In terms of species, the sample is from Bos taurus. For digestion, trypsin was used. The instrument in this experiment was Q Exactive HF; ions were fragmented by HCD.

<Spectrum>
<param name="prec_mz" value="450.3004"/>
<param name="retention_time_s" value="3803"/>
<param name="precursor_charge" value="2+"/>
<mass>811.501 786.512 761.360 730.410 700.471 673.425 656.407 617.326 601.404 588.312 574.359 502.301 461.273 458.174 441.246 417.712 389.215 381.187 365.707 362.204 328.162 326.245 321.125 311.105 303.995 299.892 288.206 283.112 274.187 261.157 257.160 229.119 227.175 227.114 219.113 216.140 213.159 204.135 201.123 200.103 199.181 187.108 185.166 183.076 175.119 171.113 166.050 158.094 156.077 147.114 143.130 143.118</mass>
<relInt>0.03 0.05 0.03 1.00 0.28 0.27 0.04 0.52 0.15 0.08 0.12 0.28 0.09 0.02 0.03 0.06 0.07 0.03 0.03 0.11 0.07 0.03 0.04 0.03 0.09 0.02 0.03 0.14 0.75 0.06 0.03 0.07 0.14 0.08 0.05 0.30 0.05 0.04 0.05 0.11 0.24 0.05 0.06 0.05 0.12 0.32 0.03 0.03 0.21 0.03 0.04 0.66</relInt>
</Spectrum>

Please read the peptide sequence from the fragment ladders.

The neutral mass is 898.586 Da for the 2+ precursor at m/z 450.3004.

y series, C-terminal end first, starting from the mass of water plus a proton (19.018):
y1 147.114: +128.096 = K
y2 204.135: +57.021 = G
y3 261.157: +57.022 = G
y4 362.204: +101.047 = T
y5 461.273: +99.069 = V
y6 574.359: +113.086 = L/I
y7 673.425: +99.066 = V
y8 786.512: +113.087 = L/I
What is left from the last y ion to MH+: 113.08 = L/I

b series read N-terminus first; origin at a proton (1.007):
b2 227.175: +226.168 = a gap consistent with L/I + L/I
b3 326.245: +99.070 = V

The peptide in the match is LLVLVTGGK, at 898.585 Da by calculation. These steps cannot tell L from I.

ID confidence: 99%
Annotated peaks:
| m/z | ion |
|---|---|
| 673.425 | y7 |
| 199.181 | a2 |
| 227.175 | b2 |
| 574.359 | y6 |
| 362.204 | y4 |
| 461.273 | y5 |
| 261.157 | y3 |
| 187.108 | y2-NH3 |
| 786.512 | y8 |
| 656.407 | y7-NH3 |
| 204.135 | y2 |
| 326.245 | b3 |
| 147.114 | y1 |